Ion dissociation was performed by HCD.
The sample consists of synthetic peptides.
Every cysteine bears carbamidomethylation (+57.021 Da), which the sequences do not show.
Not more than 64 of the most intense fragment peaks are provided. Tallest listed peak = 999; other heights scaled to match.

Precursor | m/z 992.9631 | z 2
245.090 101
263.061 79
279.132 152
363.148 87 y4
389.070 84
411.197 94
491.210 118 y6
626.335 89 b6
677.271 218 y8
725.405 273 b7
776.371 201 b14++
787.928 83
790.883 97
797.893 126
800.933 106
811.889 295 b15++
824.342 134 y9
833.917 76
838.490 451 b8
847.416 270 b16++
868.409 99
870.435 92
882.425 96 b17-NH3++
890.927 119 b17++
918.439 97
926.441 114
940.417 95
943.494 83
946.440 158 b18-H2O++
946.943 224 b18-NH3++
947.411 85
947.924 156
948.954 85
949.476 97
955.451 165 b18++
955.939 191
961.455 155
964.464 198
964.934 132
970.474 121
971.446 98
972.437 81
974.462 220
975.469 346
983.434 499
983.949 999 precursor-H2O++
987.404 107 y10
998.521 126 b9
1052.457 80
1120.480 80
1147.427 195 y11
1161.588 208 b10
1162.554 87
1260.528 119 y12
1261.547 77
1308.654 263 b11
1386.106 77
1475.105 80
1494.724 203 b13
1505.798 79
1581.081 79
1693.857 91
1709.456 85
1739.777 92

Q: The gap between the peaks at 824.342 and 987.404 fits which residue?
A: The separation is 163.062, consistent with tyrosine (Y) at residue mass 163.063.

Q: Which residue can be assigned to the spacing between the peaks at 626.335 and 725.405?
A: Observed difference: 99.070. Matching residue: valine (V). Residue mass: 99.068.

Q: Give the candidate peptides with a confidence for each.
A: ANANRVVICYFGEGAASEG, 0.99

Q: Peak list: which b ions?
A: b6, b7, b8, b9, b10, b11, b13, b14, b15, b16, b17 and b18.

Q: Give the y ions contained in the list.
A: y4, y6, y8, y9, y10, y11 and y12.

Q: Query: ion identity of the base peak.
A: You are looking at precursor-H2O++ at m/z 983.949, which corresponds to the whole peptide after loss of water.